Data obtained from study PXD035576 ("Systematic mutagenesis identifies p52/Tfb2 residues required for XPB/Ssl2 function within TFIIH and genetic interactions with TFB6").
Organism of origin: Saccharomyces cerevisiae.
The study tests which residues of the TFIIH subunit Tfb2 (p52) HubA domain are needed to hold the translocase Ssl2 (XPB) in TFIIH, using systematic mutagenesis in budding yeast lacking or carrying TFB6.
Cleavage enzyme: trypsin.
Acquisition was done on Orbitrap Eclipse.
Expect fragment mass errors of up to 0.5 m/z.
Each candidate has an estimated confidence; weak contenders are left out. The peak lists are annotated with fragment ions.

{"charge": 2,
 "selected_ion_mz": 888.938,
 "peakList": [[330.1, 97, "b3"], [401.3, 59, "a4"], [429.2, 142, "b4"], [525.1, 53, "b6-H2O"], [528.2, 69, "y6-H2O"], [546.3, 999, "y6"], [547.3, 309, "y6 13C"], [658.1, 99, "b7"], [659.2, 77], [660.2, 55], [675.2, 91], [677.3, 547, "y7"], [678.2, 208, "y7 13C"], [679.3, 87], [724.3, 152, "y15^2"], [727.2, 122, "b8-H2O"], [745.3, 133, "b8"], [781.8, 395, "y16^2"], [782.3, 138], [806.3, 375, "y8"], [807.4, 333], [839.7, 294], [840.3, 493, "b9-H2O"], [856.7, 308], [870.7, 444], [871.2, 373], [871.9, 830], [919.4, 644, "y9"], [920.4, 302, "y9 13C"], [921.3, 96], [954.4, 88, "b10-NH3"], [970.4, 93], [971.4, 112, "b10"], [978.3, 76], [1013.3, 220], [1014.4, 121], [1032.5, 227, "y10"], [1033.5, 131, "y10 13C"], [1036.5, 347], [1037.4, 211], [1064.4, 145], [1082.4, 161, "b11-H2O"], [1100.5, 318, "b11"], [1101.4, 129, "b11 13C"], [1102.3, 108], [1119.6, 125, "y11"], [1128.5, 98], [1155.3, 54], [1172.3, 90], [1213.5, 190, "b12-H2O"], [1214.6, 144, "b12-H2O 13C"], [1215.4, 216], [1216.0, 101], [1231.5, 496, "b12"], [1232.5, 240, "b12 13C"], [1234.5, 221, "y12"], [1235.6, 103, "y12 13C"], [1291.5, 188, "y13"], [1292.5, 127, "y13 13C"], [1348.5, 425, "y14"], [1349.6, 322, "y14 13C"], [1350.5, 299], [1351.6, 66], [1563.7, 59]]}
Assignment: TLDVGGN(deam)SILEMPSGTGK
Match confidence: confident
Other candidates: none found
PTMs: deamidation on N7; Theoretical neutral mass: 1775.8611 Da; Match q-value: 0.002; Protein match: General transcription and DNA repair factor IIH helicase subunit XPD/RAD3 (RAD3, P06839); Species: Saccharomyces cerevisiae; Precursor neutral mass: 1775.861 Da; Order not shown by the fragments: T1-L2, P13-K18